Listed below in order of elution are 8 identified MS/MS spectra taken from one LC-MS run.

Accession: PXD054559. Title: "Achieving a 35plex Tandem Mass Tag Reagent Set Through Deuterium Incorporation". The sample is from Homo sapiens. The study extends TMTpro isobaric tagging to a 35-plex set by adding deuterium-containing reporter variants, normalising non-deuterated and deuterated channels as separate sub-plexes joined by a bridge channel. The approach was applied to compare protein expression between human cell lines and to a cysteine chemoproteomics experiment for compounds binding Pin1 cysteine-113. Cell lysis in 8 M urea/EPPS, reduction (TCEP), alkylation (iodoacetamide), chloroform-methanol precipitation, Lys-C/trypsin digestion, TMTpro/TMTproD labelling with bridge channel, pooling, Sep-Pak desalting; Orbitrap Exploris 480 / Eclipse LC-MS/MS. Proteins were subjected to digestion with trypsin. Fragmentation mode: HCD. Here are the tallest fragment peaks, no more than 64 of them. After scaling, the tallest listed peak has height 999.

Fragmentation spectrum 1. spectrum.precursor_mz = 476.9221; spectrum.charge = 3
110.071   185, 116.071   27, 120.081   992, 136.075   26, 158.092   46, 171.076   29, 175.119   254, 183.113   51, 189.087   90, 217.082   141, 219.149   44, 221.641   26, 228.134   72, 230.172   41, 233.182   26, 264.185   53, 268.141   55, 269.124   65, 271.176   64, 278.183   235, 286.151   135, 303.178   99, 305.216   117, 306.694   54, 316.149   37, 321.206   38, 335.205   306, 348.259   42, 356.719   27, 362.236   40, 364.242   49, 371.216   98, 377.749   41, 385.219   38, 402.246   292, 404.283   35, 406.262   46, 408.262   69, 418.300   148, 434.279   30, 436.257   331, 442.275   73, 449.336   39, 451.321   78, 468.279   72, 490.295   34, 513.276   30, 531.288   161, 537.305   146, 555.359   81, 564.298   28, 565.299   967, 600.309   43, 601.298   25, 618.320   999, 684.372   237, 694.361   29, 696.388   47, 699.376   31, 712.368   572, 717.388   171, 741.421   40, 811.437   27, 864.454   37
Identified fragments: 175.119 -> y1; 303.178 -> y2; 402.246 -> y3; 531.288 -> y4; 618.320 -> y5; 717.388 -> y6; 864.454 -> y7; 436.257 -> b1; 565.299 -> b2; 712.368 -> b3; 811.437 -> b4; 158.092 -> y1-NH3; 286.151 -> y2-NH3; 385.219 -> y3-NH3; 513.276 -> y4-H2O; 600.309 -> y5-H2O; 601.298 -> y5-NH3; 699.376 -> y6-H2O; 694.361 -> b3-H2O; 408.262 -> a1; 537.305 -> a2; 684.372 -> a3; 189.087 -> internal-SE-CO; 217.082 -> internal-SE; 228.134 -> internal-VQ; 316.149 -> internal-VSE; 120.081 -> F immonium; 305.216 -> tag ion
Peptide matches:
- [TMTpro]-MEFVSEVQR (99%)
PTMs: a TMTpro tag on the N-terminus; Molecular formula: C56[13C]7H102N14[15N]2O19S; Calculated mass: 1427.7403 Da; Explained intensity: 72%

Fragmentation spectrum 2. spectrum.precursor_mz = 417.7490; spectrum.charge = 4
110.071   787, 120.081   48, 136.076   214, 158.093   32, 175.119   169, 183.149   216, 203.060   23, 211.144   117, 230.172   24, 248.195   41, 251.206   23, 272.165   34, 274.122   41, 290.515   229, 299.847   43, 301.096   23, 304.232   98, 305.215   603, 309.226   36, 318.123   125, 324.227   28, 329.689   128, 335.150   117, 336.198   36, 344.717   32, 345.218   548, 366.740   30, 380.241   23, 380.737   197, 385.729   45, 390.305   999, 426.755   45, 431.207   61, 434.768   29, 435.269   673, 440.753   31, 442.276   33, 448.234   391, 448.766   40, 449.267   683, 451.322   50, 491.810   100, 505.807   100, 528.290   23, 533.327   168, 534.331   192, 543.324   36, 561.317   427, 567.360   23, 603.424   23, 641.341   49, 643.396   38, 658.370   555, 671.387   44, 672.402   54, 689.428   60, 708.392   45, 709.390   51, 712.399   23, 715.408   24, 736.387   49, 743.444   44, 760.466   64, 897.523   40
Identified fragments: 175.119 -> y1; 335.150 -> y2; 448.234 -> y3; 561.317 -> y4; 658.370 -> y5; 329.689 -> y5^2+; 689.428 -> b3; 345.218 -> b3^2+; 760.466 -> b4; 380.737 -> b4^2+; 897.523 -> b5; 449.267 -> b5^2+; 299.847 -> b5^3+; 505.807 -> b6^2+; 158.093 -> y1-NH3; 318.123 -> y2-NH3; 431.207 -> y3-NH3; 641.341 -> y5-NH3; 672.402 -> b3-NH3; 743.444 -> b4-NH3; 440.753 -> b5-NH3^2+; 183.149 -> internal-LP-CO; 211.144 -> internal-LP; 274.122 -> internal-LC[Carbamidomethyl]; 324.227 -> internal-LPL; 110.071 -> H immonium; 305.215 -> tag ion
Peptide matches:
- [TMTpro]-RLDAHLPLLC[Carbamidomethyl]R (99%)
PTMs: a TMTpro tag on the N-terminus and carbamidomethylation on C10; Molecular formula: C67[13C]7H127N21[15N]2O18S; Calculated mass: 1666.9626 Da; Explained intensity: 61%

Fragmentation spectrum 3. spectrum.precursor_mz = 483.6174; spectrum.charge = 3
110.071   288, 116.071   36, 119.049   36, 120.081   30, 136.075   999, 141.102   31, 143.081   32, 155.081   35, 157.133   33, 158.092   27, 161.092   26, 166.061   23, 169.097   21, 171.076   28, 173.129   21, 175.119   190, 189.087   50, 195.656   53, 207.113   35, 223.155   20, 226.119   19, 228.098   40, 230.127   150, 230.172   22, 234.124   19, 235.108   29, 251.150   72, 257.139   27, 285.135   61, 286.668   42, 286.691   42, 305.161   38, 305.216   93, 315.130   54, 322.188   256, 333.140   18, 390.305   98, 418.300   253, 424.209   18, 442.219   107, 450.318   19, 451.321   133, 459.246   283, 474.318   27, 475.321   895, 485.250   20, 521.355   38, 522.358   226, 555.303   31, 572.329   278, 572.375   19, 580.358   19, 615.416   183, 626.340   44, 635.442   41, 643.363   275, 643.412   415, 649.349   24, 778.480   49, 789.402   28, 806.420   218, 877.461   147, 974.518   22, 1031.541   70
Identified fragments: 175.119 -> y1; 322.188 -> y2; 459.246 -> y3; 230.127 -> y3^2+; 572.329 -> y4; 286.668 -> y4^2+; 643.363 -> y5; 877.461 -> y7; 974.518 -> y8; 1031.541 -> y9; 418.300 -> b1; 475.321 -> b2; 572.375 -> b3; 643.412 -> b4; 158.092 -> y1-NH3; 305.161 -> y2-NH3; 442.219 -> y3-NH3; 555.303 -> y4-NH3; 626.340 -> y5-NH3; 789.402 -> y6-NH3; 390.305 -> a1; 615.416 -> a4; 141.102 -> internal-PA-CO; 155.081 -> internal-GP; 169.097 -> internal-PA; 207.113 -> internal-AY-CO; 223.155 -> internal-LH-CO; 226.119 -> internal-GPA; 235.108 -> internal-AY; 251.150 -> internal-LH; 257.139 -> internal-HF-CO; 285.135 -> internal-HF; 485.250 -> internal-YALH; 110.071 -> H immonium; 120.081 -> F immonium; 136.075 -> Y immonium; 305.216 -> tag ion
Peptide matches:
- [TMTpro]-IGPAYALHFR (99%)
PTMs: a TMTpro tag on the N-terminus; Molecular formula: C63[13C]7H106N16[15N]2O15; Calculated mass: 1447.8261 Da; Explained intensity: 81%

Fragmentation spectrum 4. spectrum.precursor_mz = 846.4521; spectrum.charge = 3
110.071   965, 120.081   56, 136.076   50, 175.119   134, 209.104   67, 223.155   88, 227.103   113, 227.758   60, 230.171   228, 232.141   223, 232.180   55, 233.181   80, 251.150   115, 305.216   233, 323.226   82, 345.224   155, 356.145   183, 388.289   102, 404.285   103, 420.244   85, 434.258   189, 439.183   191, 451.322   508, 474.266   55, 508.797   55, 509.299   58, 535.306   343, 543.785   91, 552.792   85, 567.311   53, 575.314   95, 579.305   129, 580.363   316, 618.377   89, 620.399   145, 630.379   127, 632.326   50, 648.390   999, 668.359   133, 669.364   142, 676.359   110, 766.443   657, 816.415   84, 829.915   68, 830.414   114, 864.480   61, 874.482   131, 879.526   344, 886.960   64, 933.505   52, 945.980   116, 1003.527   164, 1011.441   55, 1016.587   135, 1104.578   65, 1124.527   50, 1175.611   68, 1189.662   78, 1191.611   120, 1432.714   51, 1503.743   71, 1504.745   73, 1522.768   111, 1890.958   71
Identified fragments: 451.322 -> y1; 580.363 -> y2; 766.443 -> y3; 879.526 -> y4; 1016.587 -> y5; 508.797 -> y5^2+; 434.258 -> b1; 535.306 -> b2; 648.390 -> b3; 874.482 -> b5; 1003.527 -> b6; 1104.578 -> b7; 1175.611 -> b8; 829.915 -> b13^2+; 630.379 -> b3-H2O; 1432.714 -> b11-H2O; 1503.743 -> b12-H2O; 620.399 -> a3; 209.104 -> internal-AH; 223.155 -> internal-HL-CO; 227.103 -> internal-PE; 251.150 -> internal-HL; 356.145 -> internal-PEE; 110.071 -> H immonium; 305.216 -> tag ion; 509.299 -> y5^2+ M+1; 830.414 -> b13^2+ M+1; 1504.745 -> b12-H2O M+1
Peptide matches:
- [TMTpro]-ETIPEETASSTAHLWEK[TMTpro] (99%)
PTMs: a TMTpro tag on the N-terminus and a TMTpro tag on K17; Molecular formula: C100[13C]14H179N23[15N]4O37; Calculated mass: 2536.3306 Da; Explained intensity: 65%

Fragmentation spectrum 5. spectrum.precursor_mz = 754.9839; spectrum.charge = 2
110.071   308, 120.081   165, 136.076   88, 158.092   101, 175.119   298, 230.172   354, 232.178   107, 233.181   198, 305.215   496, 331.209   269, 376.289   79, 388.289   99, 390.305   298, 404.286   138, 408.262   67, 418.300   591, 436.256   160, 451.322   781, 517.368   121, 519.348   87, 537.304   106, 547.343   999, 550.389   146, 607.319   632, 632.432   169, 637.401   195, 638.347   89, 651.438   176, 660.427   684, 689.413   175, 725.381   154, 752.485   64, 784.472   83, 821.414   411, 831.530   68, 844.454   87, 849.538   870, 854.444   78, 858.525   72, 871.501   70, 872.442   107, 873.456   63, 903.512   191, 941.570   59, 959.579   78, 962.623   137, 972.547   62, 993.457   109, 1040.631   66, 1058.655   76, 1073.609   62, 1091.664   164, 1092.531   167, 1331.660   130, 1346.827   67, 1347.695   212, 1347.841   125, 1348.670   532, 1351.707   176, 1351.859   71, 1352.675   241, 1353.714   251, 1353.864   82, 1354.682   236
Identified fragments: 451.322 -> y1; 550.389 -> y2; 651.438 -> y3; 752.485 -> y4; 849.538 -> y5; 962.623 -> y6; 1091.664 -> y7; 418.300 -> b1; 547.343 -> b2; 660.427 -> b3; 858.525 -> b5; 959.579 -> b6; 831.530 -> y5-H2O; 941.570 -> b6-H2O; 1040.631 -> b7-H2O; 390.305 -> a1; 519.348 -> a2; 632.432 -> a3; 305.215 -> tag ion
Peptide matches:
- [TMTpro]-IELPTTVK[TMTpro] (99%)
PTMs: a TMTpro tag on the N-terminus and a TMTpro tag on K8; Molecular formula: C57[13C]14H123N11[15N]4O19; Calculated mass: 1507.9471 Da; Explained intensity: 44%
Likely interfering peptide: [TMTpro]-LVGDVDFEGVR (2+), giving 175.119 -> y1; 331.209 -> y3; 517.368 -> b2; 607.319 -> y5; 689.413 -> b4; 821.414 -> y7; 903.512 -> b6; 1092.531 -> y10

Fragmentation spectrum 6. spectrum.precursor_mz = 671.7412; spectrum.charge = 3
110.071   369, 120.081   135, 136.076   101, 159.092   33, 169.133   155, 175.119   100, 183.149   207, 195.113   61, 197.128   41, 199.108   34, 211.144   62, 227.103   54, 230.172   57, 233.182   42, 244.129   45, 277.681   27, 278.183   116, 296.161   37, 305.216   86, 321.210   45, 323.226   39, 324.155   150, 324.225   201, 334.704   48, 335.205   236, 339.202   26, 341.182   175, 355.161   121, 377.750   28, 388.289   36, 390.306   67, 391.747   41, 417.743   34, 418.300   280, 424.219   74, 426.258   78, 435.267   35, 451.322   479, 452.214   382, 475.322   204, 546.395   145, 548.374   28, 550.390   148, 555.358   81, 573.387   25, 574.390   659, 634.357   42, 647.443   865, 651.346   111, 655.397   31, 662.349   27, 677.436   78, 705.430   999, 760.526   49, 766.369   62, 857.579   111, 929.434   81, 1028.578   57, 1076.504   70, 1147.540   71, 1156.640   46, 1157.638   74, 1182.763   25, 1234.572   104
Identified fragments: 451.322 -> y1; 550.390 -> y2; 647.443 -> y3; 324.225 -> y3^2+; 760.526 -> y4; 857.579 -> y5; 418.300 -> b1; 475.322 -> b2; 574.390 -> b3; 705.430 -> b4; 1028.578 -> b7; 1156.640 -> b8; 390.306 -> a1; 546.395 -> a3; 677.436 -> a4; 169.133 -> internal-PV-CO; 183.149 -> internal-PL-CO; 195.113 -> internal-PP; 197.128 -> internal-PV; 199.108 -> internal-PE-CO; 211.144 -> internal-PL; 227.103 -> internal-PE; 324.155 -> internal-PPE; 339.202 -> internal-QPL; 355.161 -> internal-PEQ; 452.214 -> internal-PPEQ; 662.349 -> internal-PPEQPL; 305.216 -> tag ion
Peptide matches:
- [TMTpro]-LGVMPPEQPLPVK[TMTpro] (99%)
PTMs: a TMTpro tag on the N-terminus and a TMTpro tag on K13; Molecular formula: C81[13C]14H159N17[15N]4O23S; Calculated mass: 2012.1990 Da; Explained intensity: 68%

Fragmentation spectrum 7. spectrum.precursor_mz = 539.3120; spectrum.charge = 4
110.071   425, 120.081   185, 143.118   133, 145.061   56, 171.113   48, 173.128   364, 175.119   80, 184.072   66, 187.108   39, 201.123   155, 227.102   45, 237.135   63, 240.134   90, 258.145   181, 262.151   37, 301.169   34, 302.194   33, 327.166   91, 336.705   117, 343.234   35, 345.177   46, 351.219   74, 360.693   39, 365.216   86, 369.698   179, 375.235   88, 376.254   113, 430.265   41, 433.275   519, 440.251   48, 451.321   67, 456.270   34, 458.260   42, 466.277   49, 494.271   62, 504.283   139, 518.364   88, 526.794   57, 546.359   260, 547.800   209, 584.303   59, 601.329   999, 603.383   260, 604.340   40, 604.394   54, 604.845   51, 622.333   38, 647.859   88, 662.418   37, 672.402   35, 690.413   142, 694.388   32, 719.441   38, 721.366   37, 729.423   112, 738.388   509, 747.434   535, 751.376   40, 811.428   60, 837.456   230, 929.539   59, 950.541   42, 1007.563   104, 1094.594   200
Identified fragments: 175.119 -> y1; 262.151 -> y2; 375.235 -> y3; 504.283 -> y4; 601.329 -> y5; 301.169 -> y5^2+; 738.388 -> y6; 369.698 -> y6^2+; 837.456 -> y7; 950.541 -> y8; 1007.563 -> y9; 1094.594 -> y10; 547.800 -> y10^2+; 604.340 -> y11^2+; 647.859 -> y12^2+; 376.254 -> b1; 433.275 -> b2; 546.359 -> b3; 603.383 -> b4; 690.413 -> b5; 747.434 -> b6; 584.303 -> y5-NH3; 721.366 -> y6-NH3; 360.693 -> y6-H2O^2+; 672.402 -> b5-H2O; 729.423 -> b6-H2O; 929.539 -> b8-H2O; 518.364 -> a3; 662.418 -> a5; 719.441 -> a6; 143.118 -> internal-GL-CO; 145.061 -> internal-GS; 171.113 -> internal-GL; 173.128 -> internal-LS-CO; 201.123 -> internal-LS; 227.102 -> internal-PE; 237.135 -> internal-VH; 240.134 -> internal-LGS-H2O; 258.145 -> internal-LGS; 345.177 -> internal-SGLS; 110.071 -> H immonium; 604.845 -> y11^2+ M+1
Peptide matches:
- [TMTpro]-AGLGSGLSLSGLVHPELSR (99%)
PTMs: a TMTpro tag on the N-terminus; Molecular formula: C88[13C]7H161N25[15N]2O29; Calculated mass: 2153.2129 Da; Explained intensity: 84%

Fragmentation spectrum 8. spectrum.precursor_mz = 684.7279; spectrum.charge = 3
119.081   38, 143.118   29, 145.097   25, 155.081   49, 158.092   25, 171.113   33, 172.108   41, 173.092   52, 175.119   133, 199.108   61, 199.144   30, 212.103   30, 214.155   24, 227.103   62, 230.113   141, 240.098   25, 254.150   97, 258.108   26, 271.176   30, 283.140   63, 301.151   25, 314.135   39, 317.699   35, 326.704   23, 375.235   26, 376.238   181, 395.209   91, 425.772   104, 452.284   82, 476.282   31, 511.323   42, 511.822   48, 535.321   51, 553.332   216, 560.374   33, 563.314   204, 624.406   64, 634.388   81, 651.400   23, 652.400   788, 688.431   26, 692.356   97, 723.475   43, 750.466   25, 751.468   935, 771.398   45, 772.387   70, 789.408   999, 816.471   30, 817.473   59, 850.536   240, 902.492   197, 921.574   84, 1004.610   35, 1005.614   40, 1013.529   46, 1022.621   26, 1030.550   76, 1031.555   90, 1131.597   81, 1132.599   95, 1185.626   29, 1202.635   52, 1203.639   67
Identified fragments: 175.119 -> y1; 375.235 -> y3; 476.282 -> y4; 563.314 -> y5; 692.356 -> y6; 789.408 -> y7; 395.209 -> y7^2+; 902.492 -> y8; 1030.550 -> y9; 1131.597 -> y10; 1202.635 -> y11; 452.284 -> b1; 553.332 -> b2; 652.400 -> b3; 751.468 -> b4; 850.536 -> b5; 921.574 -> b6; 1022.621 -> b7; 158.092 -> y1-NH3; 271.176 -> y2-NH3; 771.398 -> y7-H2O; 772.387 -> y7-NH3; 1013.529 -> y9-NH3; 535.321 -> b2-H2O; 634.388 -> b3-H2O; 1004.610 -> b7-H2O; 624.406 -> a3; 723.475 -> a4; 143.118 -> internal-VA-CO; 145.097 -> internal-AT-CO; 155.081 -> internal-AT-H2O; 171.113 -> internal-VA; 173.092 -> internal-AT; 199.108 -> internal-PE-CO; 199.144 -> internal-VV; 212.103 -> internal-TQ-H2O; 227.103 -> internal-PE; 230.113 -> internal-TQ; 283.140 -> internal-ATQ-H2O; 301.151 -> internal-ATQ; 314.135 -> internal-PES; 1005.614 -> b7-H2O M+1; 1031.555 -> y9 M+1; 1132.599 -> y10 M+1; 1203.639 -> y11 M+1
Peptide matches:
- [TMTpro]-FTVVVATQLPESTSLR (99%)
PTMs: a TMTpro tag on the N-terminus; Molecular formula: C86[13C]7H155N21[15N]2O28; Calculated mass: 2051.1587 Da; Explained intensity: 86%